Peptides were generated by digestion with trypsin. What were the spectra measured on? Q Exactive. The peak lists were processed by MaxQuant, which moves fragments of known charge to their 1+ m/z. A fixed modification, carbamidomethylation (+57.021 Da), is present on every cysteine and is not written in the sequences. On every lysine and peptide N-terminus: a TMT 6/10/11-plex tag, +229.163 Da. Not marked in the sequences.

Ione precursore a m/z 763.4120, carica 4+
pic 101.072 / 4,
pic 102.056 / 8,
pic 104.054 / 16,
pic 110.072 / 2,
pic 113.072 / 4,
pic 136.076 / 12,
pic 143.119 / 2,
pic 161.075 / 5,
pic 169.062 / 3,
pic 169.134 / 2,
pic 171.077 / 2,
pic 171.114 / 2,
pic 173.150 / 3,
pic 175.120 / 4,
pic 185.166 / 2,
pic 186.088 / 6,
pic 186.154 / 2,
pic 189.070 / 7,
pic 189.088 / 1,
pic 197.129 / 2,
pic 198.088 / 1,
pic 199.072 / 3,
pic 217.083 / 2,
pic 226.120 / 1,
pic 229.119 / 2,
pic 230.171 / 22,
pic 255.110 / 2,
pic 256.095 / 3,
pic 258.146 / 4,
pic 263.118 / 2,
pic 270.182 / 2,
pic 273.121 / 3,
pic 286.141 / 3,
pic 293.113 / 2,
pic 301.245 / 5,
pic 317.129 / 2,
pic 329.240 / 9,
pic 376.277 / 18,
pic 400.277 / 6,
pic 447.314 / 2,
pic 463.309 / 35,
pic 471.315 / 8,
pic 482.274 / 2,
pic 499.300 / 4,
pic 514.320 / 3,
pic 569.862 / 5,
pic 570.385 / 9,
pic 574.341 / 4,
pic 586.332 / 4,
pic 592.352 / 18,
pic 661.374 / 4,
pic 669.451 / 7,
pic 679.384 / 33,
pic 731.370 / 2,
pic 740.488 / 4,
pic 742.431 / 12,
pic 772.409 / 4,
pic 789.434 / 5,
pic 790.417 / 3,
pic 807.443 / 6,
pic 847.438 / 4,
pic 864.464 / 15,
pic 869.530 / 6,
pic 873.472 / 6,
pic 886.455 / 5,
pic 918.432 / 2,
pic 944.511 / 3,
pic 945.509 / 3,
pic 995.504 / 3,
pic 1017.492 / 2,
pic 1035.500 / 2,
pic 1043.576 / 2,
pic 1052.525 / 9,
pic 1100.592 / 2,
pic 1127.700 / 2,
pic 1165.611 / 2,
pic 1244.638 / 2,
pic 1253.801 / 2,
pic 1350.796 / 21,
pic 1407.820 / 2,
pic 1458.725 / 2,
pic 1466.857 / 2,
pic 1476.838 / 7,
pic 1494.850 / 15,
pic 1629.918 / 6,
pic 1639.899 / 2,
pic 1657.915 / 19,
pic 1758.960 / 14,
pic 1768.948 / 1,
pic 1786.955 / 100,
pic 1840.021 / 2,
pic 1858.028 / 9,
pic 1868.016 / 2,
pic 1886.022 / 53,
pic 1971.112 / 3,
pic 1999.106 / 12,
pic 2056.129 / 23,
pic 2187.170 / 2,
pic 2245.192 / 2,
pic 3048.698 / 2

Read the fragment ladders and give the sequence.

The neutral mass of the precursor (m/z 763.4120, 4+) is 3049.619 Da.

y series, read from the C-terminus, beginning at water plus a proton (19.018):
y1 376.277: +357.259 = K(+229.16)
y2 463.309: +87.032 = S
y3 592.352: +129.043 = E
y4 679.384: +87.032 = S
y5 807.443: +128.059 = Q
y6 864.464: +57.021 = G
y7 995.504: +131.040 = M
y8 1052.525: +57.021 = G
y9 1165.611: +113.086 = L/I
Beyond the last y ion, up to the whole peptide (MH+): 1885.02 = an open gap

b-ion ladder, read starting at the N-terminus, from a single proton (1.007):
b1 329.240: +328.233 = V with the terminal +229.16
b2 400.277: +71.037 = A
b3 471.315: +71.038 = A
b4 570.385: +99.070 = V
b5 669.451: +99.066 = V
b6 740.488: +71.037 = A
b7 869.530: +129.042 = E
b(n) 1350.796: +481.266 = an open gap
b(n) 1407.820: +57.024 = G
b(n) 1494.850: +87.030 = S
b(n) 1657.915: +163.065 = Y
b(n) 1786.955: +129.040 = E
b(n) 1886.022: +99.067 = V
b(n) 1999.106: +113.084 = L/I
b(n) 2056.129: +57.023 = G
b(n) 2187.170: +131.041 = M

Combined: VAAVVAE[gap 481.266]GSYEVLGMGQSESK. These steps give only the mass of each gap. I and L are not distinguished.

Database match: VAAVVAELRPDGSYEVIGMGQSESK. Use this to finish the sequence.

The gap of 481.266 is LRPD, calculated 481.265.
Peptide mass: 3049.616 Da (calculated).

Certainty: almost certain, 99%
What each peak is: y1+ at 376.277; y2+ at 463.309; y3+ at 592.352; y4+ at 679.384; y5+ at 807.443; y6+ at 864.464; y7+ at 995.504; y8+ at 1052.525; y9+ at 1165.611; b1+ at 329.240; b2+ at 400.277; b3+ at 471.315; b4+ at 570.385; b5+ at 669.451; b6+ at 740.488; b7+ at 869.530; b9++ at 569.862; b11+ at 1350.796; b12+ at 1407.820; b13+ at 1494.850; b14+ at 1657.915; b15+ at 1786.955; b16+ at 1886.022; b17+ at 1999.106; b18+ at 2056.129; b19+ at 2187.170; y3-H2O+ at 574.341; y4-H2O+ at 661.374; y5-H2O+ at 789.434; y5-NH3+ at 790.417; y6-NH3+ at 847.438; y8-NH3+ at 1035.500; b13-H2O+ at 1476.838; b14-H2O+ at 1639.899; b15-H2O+ at 1768.948; b16-H2O+ at 1868.016; a1+ at 301.245; a13+ at 1466.857; a14+ at 1629.918; a15+ at 1758.960; a16+ at 1858.028; a17+ at 1971.112; int. AV-CO at 143.119; int. GM-CO at 161.075; int. AV at 171.114; int. GQ at 186.088; int. GM at 189.070; int. SE-CO at 189.088; int. SE-H2O at 199.072; int. SE at 217.083; int. EV at 229.119; int. GQS-H2O at 255.110; int. AVV at 270.182; int. GQS at 273.121; int. YE at 293.113; int. MGQ at 317.129; int. LRPD at 482.274; immonium Q at 101.072; immonium E at 102.056; immonium M at 104.054; immonium Y at 136.076; tag ion at 230.171